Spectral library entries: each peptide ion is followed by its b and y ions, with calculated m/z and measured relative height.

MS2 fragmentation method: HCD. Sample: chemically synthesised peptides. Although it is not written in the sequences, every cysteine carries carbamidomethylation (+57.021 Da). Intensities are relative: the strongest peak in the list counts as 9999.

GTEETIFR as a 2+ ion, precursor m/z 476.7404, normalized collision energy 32
    {159.076, 3498} "b2"
    {175.119, 3430} "y1"
    {268.663, 375} "y4 2+"
    {288.119, 431} "b3"
    {322.187, 7519} "y2"
    {333.184, 53} "y5 2+"
    {397.706, 52} "y6 2+"
    {417.162, 181} "b4"
    {435.271, 4130} "y3"
    {448.230, 128} "y7 2+"
    {518.209, 93} "b5"
    {536.319, 9999} "y4"
    {665.362, 9848} "y5"
    {794.404, 9218} "y6"

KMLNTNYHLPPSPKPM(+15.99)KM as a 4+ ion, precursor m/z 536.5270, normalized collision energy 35
    {150.058, 6141} "y1"
    {260.143, 911} "b2"
    {261.624, 1168} "y4 2+"
    {278.153, 2625} "y2"
    {343.514, 349} "y9 3+"
    {374.198, 2201} "y6 2+"
    {417.714, 237} "y7 2+"
    {425.189, 676} "y3"
    {426.895, 628} "y11 3+"
    {466.240, 1813} "b12 3+"
    {466.241, 1813} "y8 2+"
    {481.249, 308} "y12 3+"
    {487.270, 927} "b4"
    {501.745, 5879} "b8 2+"
    {514.767, 9999} "y9 2+"
    {519.263, 411} "y13 3+"
    {522.241, 8375} "y4"
    {558.287, 5090} "b9 2+"
    {571.309, 1040} "y10 2+"
    {588.317, 574} "b5"
    {606.813, 2038} "b10 2+"
    {622.652, 425} "b16 3+"
    {628.655, 828} "y16 3+"
    {639.839, 318} "y11 2+"
    {650.336, 966} "y5"
    {672.335, 727} "y17 3+"
    {698.856, 607} "b12 2+"
    {702.360, 1028} "b6"
    {721.370, 575} "y12 2+"
    {747.382, 2348} "b13 2+"
    {747.389, 2348} "y6"
    {811.430, 306} "b14 2+"
    {834.421, 756} "y7"
    {865.424, 2031} "b7"
    {885.937, 928} "y15 2+"
    {931.474, 1449} "y8"
    {933.474, 400} "b16 2+"
    {942.479, 343} "y16 2+"
    {1002.483, 586} "b8"
    {1028.527, 1760} "y9"
    {1115.567, 1650} "b9"

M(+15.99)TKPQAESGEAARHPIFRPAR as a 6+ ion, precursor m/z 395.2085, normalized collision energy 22
    {175.119, 224} "y1"
    {286.177, 9999} "y7 3+"
    {323.693, 2671} "y5 2+"
    {343.209, 172} "y3"
    {380.235, 1658} "y6 2+"
    {407.576, 592} "y10 3+"
    {428.761, 1990} "y7 2+"
    {431.255, 2871} "y11 3+"
    {474.269, 1451} "y12 3+"
    {493.276, 2800} "y13 3+"
    {504.240, 378} "b14 3+"
    {522.287, 8261} "y14 3+"
    {565.301, 2488} "y15 3+"
    {588.980, 1101} "y16 3+"
    {673.334, 375} "b6"
    {687.328, 766} "b13 2+"

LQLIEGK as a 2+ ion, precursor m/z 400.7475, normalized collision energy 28
    {147.113, 283} "y1"
    {242.150, 5073} "b2"
    {344.205, 812} "y6 2+"
    {446.261, 440} "y4"
    {559.345, 9999} "y5"
    {687.404, 2106} "y6"

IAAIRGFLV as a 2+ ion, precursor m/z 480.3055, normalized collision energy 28
    {118.086, 975} "y1"
    {185.128, 3159} "b2"
    {231.170, 882} "y2"
    {256.166, 600} "b3"
    {365.224, 261} "b7 2+"
    {369.250, 33} "b4"
    {388.245, 80} "y7 2+"
    {421.766, 77} "b8 2+"
    {423.763, 47} "y8 2+"
    {525.351, 308} "b5"
    {582.372, 115} "b6"
    {591.361, 688} "y5"
    {704.445, 1433} "y6"
    {729.441, 3088} "b7"
    {775.482, 9999} "y7"
    {842.525, 2027} "b8"
    {846.520, 7133} "y8"

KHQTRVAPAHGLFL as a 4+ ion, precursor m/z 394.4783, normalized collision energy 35
    {132.102, 3711} "y1"
    {266.161, 359} "b2"
    {279.170, 367} "y2"
    {329.190, 291} "y6 2+"
    {376.212, 5331} "b10 3+"
    {395.220, 7660} "b11 3+"
    {411.241, 929} "b7 2+"
    {432.914, 366} "b12 3+"
    {459.767, 1400} "b8 2+"
    {495.286, 9999} "b9 2+"
    {563.815, 824} "b10 2+"
    {592.326, 3613} "b11 2+"
    {648.868, 478} "b12 2+"
    {821.474, 400} "b7"
    {989.564, 520} "b9"

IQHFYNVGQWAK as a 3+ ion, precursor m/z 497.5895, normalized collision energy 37
    {147.113, 3332} "y1"
    {218.150, 3686} "y2"
    {242.150, 418} "b2"
    {345.174, 108} "b5 2+"
    {379.209, 6659} "b3"
    {402.195, 367} "b6 2+"
    {404.229, 5693} "y3"
    {526.277, 2480} "b4"
    {532.288, 705} "y4"
    {589.309, 9999} "y5"
    {625.309, 159} "y10 2+"
    {688.378, 1550} "y6"
    {689.339, 1983} "y11 2+"
    {689.341, 1983} "b5"
    {802.421, 865} "y7"
    {803.383, 1938} "b6"
    {959.473, 193} "b8"
    {965.484, 319} "y8"
    {1112.552, 278} "y9"

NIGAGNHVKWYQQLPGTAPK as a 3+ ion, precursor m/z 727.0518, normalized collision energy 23
    {147.113, 563} "y1"
    {228.134, 3632} "b2"
    {237.140, 280} "y5 2+"
    {244.166, 2167} "y2"
    {285.156, 1273} "b3"
    {315.203, 266} "y3"
    {356.193, 590} "b4"
    {413.214, 301} "b5"
    {539.283, 920} "b10 2+"
    {570.325, 3742} "y6"
    {620.815, 972} "b11 2+"
    {683.409, 1057} "y7"
    {684.844, 1028} "b12 2+"
    {708.885, 980} "y12 2+"
    {748.873, 589} "b13 2+"
    {758.420, 501} "y13 2+"
    {763.385, 538} "b8"
    {805.415, 1231} "b14 2+"
    {811.467, 1311} "y8"
    {883.970, 593} "y15 2+"
    {891.480, 579} "b9"
    {912.481, 1474} "y16 2+"
    {939.526, 1038} "y9"
    {948.000, 1148} "y17 2+"
    {968.495, 1484} "b18 2+"
    {976.510, 9999} "y18 2+"
    {1102.589, 496} "y10"

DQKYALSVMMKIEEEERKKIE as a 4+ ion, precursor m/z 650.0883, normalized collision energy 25
    {148.060, 3044} "y1"
    {244.093, 3154} "b2"
    {261.145, 700} "y2"
    {372.188, 685} "b3"
    {389.239, 485} "y3"
    {401.743, 3249} "y6 2+"
    {403.706, 446} "b7 2+"
    {466.264, 1159} "y7 2+"
    {477.600, 700} "y11 3+"
    {521.280, 1284} "y12 3+"
    {530.785, 873} "y8 2+"
    {564.960, 1669} "y13 3+"
    {595.307, 802} "y9 2+"
    {597.983, 698} "y14 3+"
    {626.994, 1651} "y15 3+"
    {651.849, 3281} "y10 2+"
    {664.688, 988} "y16 3+"
    {688.367, 3159} "y17 3+"
    {715.896, 2329} "y11 2+"
    {737.038, 760} "b18 3+"
    {742.722, 8114} "y18 3+"
    {779.736, 1949} "b19 3+"
    {781.416, 3889} "y12 2+"
    {785.420, 9999} "y19 3+"
    {806.404, 809} "b7"
    {817.431, 2027} "b20 3+"
    {833.913, 708} "b14 2+"
    {846.937, 3261} "y13 2+"
    {896.471, 805} "y14 2+"
    {898.434, 721} "b15 2+"
    {905.473, 948} "b8"
    {939.987, 1365} "y15 2+"
    {996.529, 615} "y16 2+"

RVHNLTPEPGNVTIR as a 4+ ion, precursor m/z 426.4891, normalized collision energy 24
    {175.119, 1124} "y1"
    {195.129, 130} "y3 2+"
    {244.663, 731} "y4 2+"
    {254.143, 500} "b4 2+"
    {273.493, 398} "b7 3+"
    {288.203, 2788} "y2"
    {301.685, 285} "y5 2+"
    {310.685, 1523} "b5 2+"
    {316.507, 349} "b8 3+"
    {361.209, 5214} "b6 2+"
    {378.722, 2346} "y7 2+"
    {389.251, 9999} "y3"
    {393.236, 507} "b3"
    {405.879, 582} "b11 3+"
    {409.735, 1310} "b7 2+"
    {474.257, 9848} "b8 2+"
    {483.260, 312} "y13 3+"
    {488.319, 3261} "y4"
    {491.769, 256} "y9 2+"
    {507.279, 766} "b4"
    {510.279, 276} "b14 3+"
    {522.783, 357} "b9 2+"
    {542.293, 1116} "y10 2+"
    {551.294, 2900} "b10 2+"
    {602.362, 2693} "y5"
    {608.315, 4619} "b11 2+"
    {620.363, 1076} "b5"
    {657.849, 401} "b12 2+"
    {659.383, 1351} "y6"
    {721.410, 4274} "b6"
    {756.436, 979} "y7"
    {947.506, 1680} "b8"

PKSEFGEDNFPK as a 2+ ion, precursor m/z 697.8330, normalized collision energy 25
    {147.113, 229} "y1"
    {226.155, 8305} "b2"
    {244.166, 4992} "y2"
    {313.187, 972} "b3"
    {391.234, 620} "y3"
    {442.230, 1308} "b4"
    {477.222, 39} "y8 2+"
    {502.720, 89} "b9 2+"
    {505.277, 2364} "y4"
    {576.254, 214} "b10 2+"
    {589.298, 1382} "b5"
    {620.304, 799} "y5"
    {624.780, 255} "b11 2+"
    {646.320, 145} "b6"
    {649.307, 4782} "y11 2+"
    {749.346, 395} "y6"
    {775.362, 541} "b7"
    {806.368, 2737} "y7"
    {890.389, 1490} "b8"
    {953.436, 2422} "y8"
    {1004.432, 389} "b9"
    {1082.479, 1312} "y9"
    {1151.500, 3166} "b10"
    {1169.511, 9999} "y10"
    {1297.606, 373} "y11"

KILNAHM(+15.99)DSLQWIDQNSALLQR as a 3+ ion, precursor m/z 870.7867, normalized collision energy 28
    {175.119, 2256} "y1"
    {242.186, 496} "b2"
    {303.178, 2256} "y2"
    {355.270, 478} "b3"
    {416.262, 2971} "y3"
    {470.239, 557} "b8 2+"
    {513.755, 1543} "b9 2+"
    {529.346, 1971} "y4"
    {540.350, 467} "b5"
    {570.298, 1529} "b10 2+"
    {579.317, 1600} "y10 2+"
    {600.383, 2416} "y5"
    {634.327, 7738} "b11 2+"
    {672.357, 467} "y11 2+"
    {677.409, 1133} "b6"
    {687.415, 3410} "y6"
    {727.366, 4641} "b12 2+"
    {783.909, 1471} "b13 2+"
    {801.458, 4533} "y7"
    {824.445, 295} "b7"
    {841.422, 765} "b14 2+"
    {929.516, 3701} "y8"
    {939.472, 637} "b8"
    {962.473, 568} "b16 2+"
    {1026.504, 881} "b9"
    {1044.543, 9999} "y9"
    {1139.588, 1272} "b10"
    {1157.627, 3435} "y10"
    {1267.646, 1304} "b11"
    {1343.707, 1282} "y11"

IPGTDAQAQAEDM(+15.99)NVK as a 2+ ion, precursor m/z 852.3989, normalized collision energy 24
    {147.113, 486} "y1"
    {211.144, 432} "b2"
    {246.181, 231} "y2"
    {268.166, 147} "b3"
    {360.224, 292} "y3"
    {369.213, 394} "b4"
    {484.240, 893} "b5"
    {507.260, 1006} "y4"
    {555.277, 500} "b6"
    {622.286, 700} "y5"
    {668.296, 53} "y12 2+"
    {683.336, 993} "b7"
    {718.820, 58} "y13 2+"
    {747.330, 438} "y14 2+"
    {751.329, 664} "y6"
    {754.373, 784} "b8"
    {795.857, 9999} "y15 2+"
    {822.366, 1329} "y7"
    {882.432, 941} "b9"
    {950.425, 897} "y8"
    {953.469, 415} "b10"
    {1021.462, 1578} "y9"
    {1082.511, 472} "b11"
    {1149.521, 612} "y10"
    {1197.538, 723} "b12"
    {1220.558, 880} "y11"
    {1335.584, 413} "y12"
    {1344.574, 145} "b13"
    {1436.632, 101} "y13"
    {1458.617, 133} "b14"
    {1493.654, 679} "y14"
    {1590.706, 74} "y15"

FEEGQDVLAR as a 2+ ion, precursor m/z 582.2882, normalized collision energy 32
    {175.119, 974} "y1"
    {246.156, 1406} "y2"
    {277.118, 5019} "b2"
    {351.201, 25} "y6 2+"
    {359.240, 2015} "y3"
    {379.711, 62} "y7 2+"
    {406.161, 495} "b3"
    {444.233, 42} "y8 2+"
    {458.309, 2059} "y4"
    {463.182, 105} "b4"
    {508.754, 34} "y9 2+"
    {573.336, 2436} "y5"
    {591.241, 50} "b5"
    {701.394, 1105} "y6"
    {706.268, 57} "b6"
    {758.416, 5903} "y7"
    {887.458, 9999} "y8"
    {1016.501, 1649} "y9"